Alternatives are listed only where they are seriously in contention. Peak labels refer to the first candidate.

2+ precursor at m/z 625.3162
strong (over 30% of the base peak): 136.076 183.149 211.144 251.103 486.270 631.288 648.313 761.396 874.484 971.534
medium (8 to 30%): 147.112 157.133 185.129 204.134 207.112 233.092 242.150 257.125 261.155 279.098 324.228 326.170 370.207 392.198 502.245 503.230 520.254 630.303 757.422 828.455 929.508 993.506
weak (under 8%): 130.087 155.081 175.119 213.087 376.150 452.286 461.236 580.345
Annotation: 147.112 = y1 +K; 204.134 = y2 +G; 261.155 = y3 +G; 392.198 = y4 +M; 520.254 = y5 +Q; 648.313 = y6 +Q; 761.396 = y7 +I; 874.484 = y8 +L; 971.534 = y9 +P; 486.270 = y9²⁺; 279.098 = b2 +YD; 376.150 = b3 +P; 130.087 = y1-NH3; 503.230 = y5-NH3; 631.288 = y6-NH3; 251.103 = a2; 183.149 = internal-PL-CO; 211.144 = internal-PL; 213.087 = internal-DP; 242.150 = internal-IQ; 257.125 = internal-QQ; 324.228 = internal-PLI; 326.170 = internal-DPL; 370.207 = internal-IQQ; 452.286 = internal-PLIQ; 580.345 = internal-PLIQQ; 136.076 = imm Y
ID: YDPLIQQMGGK
Match probability: 0.99
Precursor mass error: +0.5 ppm
Matched intensity: 85%
Cleavages seen: 9 of 10
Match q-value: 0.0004
Protein match: Histidine--tRNA ligase (hisS, Q1LLJ2)
Residues: 295-305
Taxon: Cupriavidus metallidurans
Residues the ladder does not order: Y1-D2

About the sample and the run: Sample species: Cupriavidus metallidurans CH34. Recorded for this sample: medium: Tris-buffered mineral salt medium with sodium gluconate. The digesting enzyme was trypsin. Fragmentation was carried out by HCD, with Orbitrap Exploris 480 as the instrument.